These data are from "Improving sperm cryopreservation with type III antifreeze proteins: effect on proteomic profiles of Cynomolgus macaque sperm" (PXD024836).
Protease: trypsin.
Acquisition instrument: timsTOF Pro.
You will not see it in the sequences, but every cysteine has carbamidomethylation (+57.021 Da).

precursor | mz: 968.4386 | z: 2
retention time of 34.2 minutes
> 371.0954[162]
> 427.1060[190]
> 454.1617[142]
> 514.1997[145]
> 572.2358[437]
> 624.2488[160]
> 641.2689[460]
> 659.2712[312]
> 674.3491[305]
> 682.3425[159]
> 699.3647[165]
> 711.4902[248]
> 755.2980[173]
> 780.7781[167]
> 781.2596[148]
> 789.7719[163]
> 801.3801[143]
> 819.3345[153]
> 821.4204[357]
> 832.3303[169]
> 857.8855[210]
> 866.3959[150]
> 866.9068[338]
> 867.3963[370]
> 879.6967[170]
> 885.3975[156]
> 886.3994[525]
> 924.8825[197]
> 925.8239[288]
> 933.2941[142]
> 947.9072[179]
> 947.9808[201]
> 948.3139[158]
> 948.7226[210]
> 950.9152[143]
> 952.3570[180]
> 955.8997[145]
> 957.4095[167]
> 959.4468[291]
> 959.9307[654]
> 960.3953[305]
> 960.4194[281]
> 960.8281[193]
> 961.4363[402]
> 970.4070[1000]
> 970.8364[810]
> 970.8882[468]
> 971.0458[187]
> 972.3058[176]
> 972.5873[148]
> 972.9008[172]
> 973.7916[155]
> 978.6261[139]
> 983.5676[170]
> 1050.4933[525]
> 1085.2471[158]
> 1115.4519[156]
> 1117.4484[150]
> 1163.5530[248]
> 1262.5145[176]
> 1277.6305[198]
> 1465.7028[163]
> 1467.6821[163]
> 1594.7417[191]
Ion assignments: 572.2358 b5 | 641.2689 b6-H2O | 659.2712 b6 | 674.3491 y7 | 755.2980 b7-H2O | 821.4204 y8 | 857.8855 y16-NH3++ | 866.3959 y16++ | 886.3994 b8 | 959.4468 precursor-H2O++ | 959.9307 precursor-NH3++ | 1050.4933 y10 | 1115.4519 b10 | 1163.5530 y11 | 1262.5145 b11 | 1277.6305 y12 | 1465.7028 y14 | 1594.7417 y15
What it could be:
1. GFHETSNINDFSAGVANR | fairly high, 90%
Share of listed intensity explained: 35%
Termini: one end was not made by the enzyme